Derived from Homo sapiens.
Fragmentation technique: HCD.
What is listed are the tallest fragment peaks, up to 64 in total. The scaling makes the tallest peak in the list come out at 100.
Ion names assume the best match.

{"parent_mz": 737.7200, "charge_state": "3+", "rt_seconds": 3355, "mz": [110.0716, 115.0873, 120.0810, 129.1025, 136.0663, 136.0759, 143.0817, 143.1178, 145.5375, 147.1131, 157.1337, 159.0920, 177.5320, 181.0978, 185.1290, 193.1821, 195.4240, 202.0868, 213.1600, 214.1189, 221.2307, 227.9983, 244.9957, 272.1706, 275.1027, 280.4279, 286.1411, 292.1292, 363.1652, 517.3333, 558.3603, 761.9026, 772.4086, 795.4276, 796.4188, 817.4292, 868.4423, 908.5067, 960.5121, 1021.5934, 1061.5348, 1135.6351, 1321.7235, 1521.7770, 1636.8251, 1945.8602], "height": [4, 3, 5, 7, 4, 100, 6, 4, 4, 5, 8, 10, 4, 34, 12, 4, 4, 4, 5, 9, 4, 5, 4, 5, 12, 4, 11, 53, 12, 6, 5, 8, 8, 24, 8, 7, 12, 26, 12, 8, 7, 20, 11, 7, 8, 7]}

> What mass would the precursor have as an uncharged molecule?
By the relation M = (m/z − 1.00728) × 3, M is 2210.138 Da.

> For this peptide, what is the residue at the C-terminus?
Lysine, symbol K.

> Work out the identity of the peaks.
imm(Y)	136.08
b2	292.13
y7	908.51
y6	795.43
y9	1135.64
y16++	960.51
internal AI	185.13
b2-NH3	275.10
y14++	868.44
b3	363.17
y10	1321.72
internal VDA	286.14
imm(W)	159.09
y13	1636.83
internal AI-CO	157.13
y8	1021.59
y12	1521.78
y1-H2O	129.10
y4	517.33
y1	147.11
internal IV	213.16

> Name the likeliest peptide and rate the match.
YQAIVDAEWNILYDKLEK
Certainty: 99%
Other contenders: none in contention